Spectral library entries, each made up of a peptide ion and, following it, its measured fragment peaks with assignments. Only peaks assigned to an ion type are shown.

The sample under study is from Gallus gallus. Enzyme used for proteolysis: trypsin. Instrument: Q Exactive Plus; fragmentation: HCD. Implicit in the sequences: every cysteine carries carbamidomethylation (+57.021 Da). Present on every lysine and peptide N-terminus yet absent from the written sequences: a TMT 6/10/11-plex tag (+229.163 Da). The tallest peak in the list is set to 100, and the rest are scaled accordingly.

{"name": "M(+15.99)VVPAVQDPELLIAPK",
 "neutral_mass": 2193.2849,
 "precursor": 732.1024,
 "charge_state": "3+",
 "ms2": [[101.071, 4, "Q immonium"], [141.102, 3, "PA-28 internal"], [169.097, 4, "PA internal"], [199.107, 11, "PE-28 internal"], [199.180, 2, "LL-28 internal"], [213.086, 4, "DP internal"], [227.102, 43, "PE internal"], [227.174, 3, "LL internal"], [230.169, 21, "intact tag"], [244.092, 10, "QD internal"], [268.164, 3, "VPA internal"], [324.118, 5, "DPE-18 internal"], [340.185, 20, "PEL internal"], [342.128, 16, "DPE internal"], [343.160, 5, "VQD internal"], [376.274, 28, "y1"], [377.203, 3, "b1"], [396.225, 3, "PAVQ internal"], [412.273, 3, "b2-64"], [453.267, 5, "PELL internal"], [455.215, 2, "DPEL internal"], [470.185, 4, "QDPE internal"], [473.327, 100, "y2"], [476.273, 8, "b2"], [511.339, 13, "b3-64"], [526.353, 4, "y3-18"], [544.364, 42, "y3"], [547.346, 3, "a3"], [575.341, 46, "b3"], [657.447, 24, "y4"], [679.434, 4, "b5-64"], [743.427, 23, "b5"], [770.529, 10, "y5"], [778.496, 5, "b6-64"], [842.495, 22, "b6"], [906.554, 4, "b7-64"], [970.554, 17, "b7"], [1021.583, 15, "b8-64"], [1085.581, 37, "b8"], [1311.668, 3, "b10"]]}
P(correct): 99%